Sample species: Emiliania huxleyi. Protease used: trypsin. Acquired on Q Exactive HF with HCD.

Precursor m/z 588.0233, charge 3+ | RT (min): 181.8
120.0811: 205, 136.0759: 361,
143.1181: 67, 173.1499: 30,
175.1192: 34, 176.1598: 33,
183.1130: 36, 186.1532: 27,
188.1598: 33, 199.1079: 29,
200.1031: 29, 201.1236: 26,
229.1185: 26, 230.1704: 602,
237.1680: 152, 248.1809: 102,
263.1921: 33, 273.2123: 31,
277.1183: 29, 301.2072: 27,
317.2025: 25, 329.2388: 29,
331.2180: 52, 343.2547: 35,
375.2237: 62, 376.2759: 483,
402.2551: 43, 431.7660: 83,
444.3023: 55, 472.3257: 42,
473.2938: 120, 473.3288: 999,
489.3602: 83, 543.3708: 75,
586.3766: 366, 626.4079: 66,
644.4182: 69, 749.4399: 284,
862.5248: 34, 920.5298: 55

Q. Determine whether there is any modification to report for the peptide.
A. Yes, specifically a TMT 6/10/11-plex tag on the N-terminus and a TMT 6/10/11-plex tag on K13.

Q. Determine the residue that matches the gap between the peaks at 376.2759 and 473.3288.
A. The step is 97.0529; proline (P) has residue mass 97.0528 and matches it.

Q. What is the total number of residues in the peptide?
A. Its length is 13 residues.

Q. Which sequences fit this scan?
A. (tmt)-TAALYLAAGIDPK(tmt)
Chance of being right: 99%

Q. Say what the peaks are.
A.
136.0759  immonium Y
200.1031  int AAG
201.1236  int ID-28
229.1185  int ID
230.1704  tag ion
237.1680  y2^2
331.2180  b1
376.2759  y1
402.2551  b2
473.2938  b3
473.3288  y2
586.3766  b4
749.4399  b5
862.5248  b6

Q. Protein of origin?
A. tryptophan--tRNA ligase (EHUX00137_LOCUS33807, A0A7S3T9P2), residues 155 to 167; the same sequence is also encoded elsewhere (other genes: 2).

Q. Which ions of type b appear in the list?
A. b1, b2, b3, b4, b5 and b6.